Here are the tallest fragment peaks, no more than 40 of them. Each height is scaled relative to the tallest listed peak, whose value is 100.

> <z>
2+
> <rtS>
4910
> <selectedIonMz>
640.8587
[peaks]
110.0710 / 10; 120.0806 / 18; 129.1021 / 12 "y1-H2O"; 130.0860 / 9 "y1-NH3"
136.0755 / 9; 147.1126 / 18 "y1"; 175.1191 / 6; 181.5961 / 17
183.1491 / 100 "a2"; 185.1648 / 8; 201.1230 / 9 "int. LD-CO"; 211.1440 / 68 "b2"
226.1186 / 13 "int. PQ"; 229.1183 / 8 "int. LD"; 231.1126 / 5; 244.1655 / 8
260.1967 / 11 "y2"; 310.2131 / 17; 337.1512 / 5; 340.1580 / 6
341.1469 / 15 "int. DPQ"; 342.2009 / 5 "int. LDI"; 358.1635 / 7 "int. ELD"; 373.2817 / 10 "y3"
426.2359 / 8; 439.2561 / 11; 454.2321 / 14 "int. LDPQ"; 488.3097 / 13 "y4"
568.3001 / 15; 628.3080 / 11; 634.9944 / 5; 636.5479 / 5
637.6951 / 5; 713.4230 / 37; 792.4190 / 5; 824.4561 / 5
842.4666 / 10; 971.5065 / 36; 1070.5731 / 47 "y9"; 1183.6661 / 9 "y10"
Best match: PLDPQELDILK (almost certain)
Modified residues: none | Calculated monoisotopic mass: 1279.7024 Da | Precursor error: +0.4 ppm | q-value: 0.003 | From protein: Epidermal growth factor receptor (EGFR, P00533) | Taxon: Homo sapiens | Peptide ends: one end was not made by the enzyme | Stretches of unproven order: D3-L7

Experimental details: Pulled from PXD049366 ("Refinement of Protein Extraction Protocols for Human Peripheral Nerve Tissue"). This sample is of Homo sapiens origin. Conditions of this sample: material: sural nerve tissue, fresh frozen; extract: RIPA buffer then 8 M urea, Bullet Blender; dose: 4700 µg tissue. The proteins were cleaved with trypsin. Precursors were fragmented using HCD; instrument: Orbitrap Eclipse.